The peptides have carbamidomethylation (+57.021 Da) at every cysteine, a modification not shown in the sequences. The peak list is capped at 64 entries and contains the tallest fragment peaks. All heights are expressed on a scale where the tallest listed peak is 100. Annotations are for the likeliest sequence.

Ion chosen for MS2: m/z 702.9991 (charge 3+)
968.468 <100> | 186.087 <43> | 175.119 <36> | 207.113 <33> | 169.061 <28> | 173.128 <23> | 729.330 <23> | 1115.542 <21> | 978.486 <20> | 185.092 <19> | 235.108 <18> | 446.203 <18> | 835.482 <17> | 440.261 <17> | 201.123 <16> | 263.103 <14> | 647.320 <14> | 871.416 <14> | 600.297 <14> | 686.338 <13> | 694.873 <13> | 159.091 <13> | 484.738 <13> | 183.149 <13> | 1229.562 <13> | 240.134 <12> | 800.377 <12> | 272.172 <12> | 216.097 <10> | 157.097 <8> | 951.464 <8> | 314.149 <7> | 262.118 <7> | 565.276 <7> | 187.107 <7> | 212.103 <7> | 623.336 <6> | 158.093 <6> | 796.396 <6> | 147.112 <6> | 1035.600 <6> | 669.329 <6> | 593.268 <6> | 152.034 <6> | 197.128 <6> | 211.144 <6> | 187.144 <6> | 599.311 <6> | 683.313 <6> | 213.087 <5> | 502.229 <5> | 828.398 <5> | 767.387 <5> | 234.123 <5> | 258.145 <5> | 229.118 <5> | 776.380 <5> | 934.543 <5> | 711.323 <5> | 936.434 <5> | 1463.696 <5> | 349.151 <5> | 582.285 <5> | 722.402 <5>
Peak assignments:
y1 +R	175.119
y4 +HTW	599.311
y5 +S	686.338
y7 +GQ	871.416
y8 +P	968.468
y8^2	484.738
y9 +F	1115.542
y12 +SFN	1463.696
b2 +GQ	186.087
y4-NH3	582.285
b2-NH3	169.061
a2	158.093
internal SFN	349.151
internal PSFN	446.203
internal PSFNF	593.268
W immonium	159.091
Call: GQFDVPSFNFPGQSHTWR - 99%
Modified residues: none | Chemical formula: C97H131N27O27 | Calculated monoisotopic mass: 2105.9708 Da | Precursor mass error: +2.2 ppm | Matched intensity: 41% | Backbone bonds with an ion: 8 of 17 | Taxon: Dreissena polymorpha | Observed mass: 2105.975 Da | Residues the ladder does not order: G1-Q2, F3-P6, S7-N9, G12-Q13, H15-W17

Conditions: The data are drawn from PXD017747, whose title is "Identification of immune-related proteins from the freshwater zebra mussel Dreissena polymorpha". Organism of origin: Dreissena polymorpha. The digestion used trypsin. Run on Q Exactive HF.